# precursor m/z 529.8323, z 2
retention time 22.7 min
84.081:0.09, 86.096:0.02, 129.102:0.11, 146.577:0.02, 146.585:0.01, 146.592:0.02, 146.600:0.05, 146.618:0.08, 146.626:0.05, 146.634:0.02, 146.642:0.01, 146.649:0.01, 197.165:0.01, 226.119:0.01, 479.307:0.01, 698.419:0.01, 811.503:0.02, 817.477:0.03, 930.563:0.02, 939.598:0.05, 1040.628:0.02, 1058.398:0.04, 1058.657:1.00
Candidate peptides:
- KLINKVDKT (90%)
Molecular formula: C47H87N13O14
Mass error: +0.5 ppm
Matched intensity: 72%
Cleavages seen: 4 of 8
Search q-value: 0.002
Protein match: Zinc finger protein 711 (ZNF711, Q9Y462)
Position in protein: 437-445
Peak identities:
Imm-K-NH3: 84.081
Imm-L/I: 86.096
b7: 811.503
y7: 817.477
y8: 930.563
b8: 939.598
precursor: 1058.657

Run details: Organism(s): Homo sapiens. Experimental condition: run type: fraction series; strain: SK-N-MC expressing HLA-A*02:01; material: cells; health: Ewing sarcoma; treatment: untreated; extract: HLA class I peptides (bb7.2 immunoprecipitation); fraction: 10. A protease was not used on the sample before the peptides were measured. Source instrument: Orbitrap Fusion.